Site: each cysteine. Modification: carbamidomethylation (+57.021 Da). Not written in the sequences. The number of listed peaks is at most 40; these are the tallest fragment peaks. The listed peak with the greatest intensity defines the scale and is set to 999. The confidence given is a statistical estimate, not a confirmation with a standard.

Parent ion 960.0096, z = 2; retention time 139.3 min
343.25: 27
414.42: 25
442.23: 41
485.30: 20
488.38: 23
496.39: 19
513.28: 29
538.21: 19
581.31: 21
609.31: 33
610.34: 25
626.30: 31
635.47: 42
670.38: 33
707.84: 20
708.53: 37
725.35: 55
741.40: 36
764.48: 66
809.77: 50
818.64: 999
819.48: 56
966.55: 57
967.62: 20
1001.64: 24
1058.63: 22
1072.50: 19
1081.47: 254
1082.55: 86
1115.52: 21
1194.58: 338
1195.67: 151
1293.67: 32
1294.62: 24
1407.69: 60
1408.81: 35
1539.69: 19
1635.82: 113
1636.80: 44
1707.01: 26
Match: VLAPMNVIDAMEFLIDK (very strong, 99%)
Calculated mass: 1917.9944 Da
Mass error: +5.3 ppm
Matched intensity: 81%
Bonds covered: 9 of 16
Protein's organism: Bdellovibrio bacteriovorus
Neutral mass: 1918.005 Da
Explained peaks:
| m/z | ion |
|---|---|
| 488.38 | y4 |
| 635.47 | y5 |
| 764.48 | y6 |
| 966.55 | y8 |
| 1081.47 | y9 |
| 1194.58 | y10 |
| 1293.67 | y11 |
| 1407.69 | y12 |
| 1635.82 | y14 |
| 818.64 | y14^2 |
| 626.30 | b6 |
| 725.35 | b7 |
| 609.31 | b6-NH3 |
| 967.62 | y8 iso1 |
| 1082.55 | y9 iso1 |
| 1195.67 | y10 iso1 |
| 1294.62 | y11 iso1 |
| 1408.81 | y12 iso1 |
| 1636.80 | y14 iso1 |

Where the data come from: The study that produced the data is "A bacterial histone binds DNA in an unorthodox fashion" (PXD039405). Sample details: organism: Bdellovibrio bacteriovorus; material: cells; extract: sucrose gradient top fraction (soluble cytosolic proteins); method: LTQ Orbitrap Velos, CID, 120 min stepped gradient. Protease for the digest: trypsin. The data were collected using CID fragmentation. Fragment tolerance: 0.5 m/z.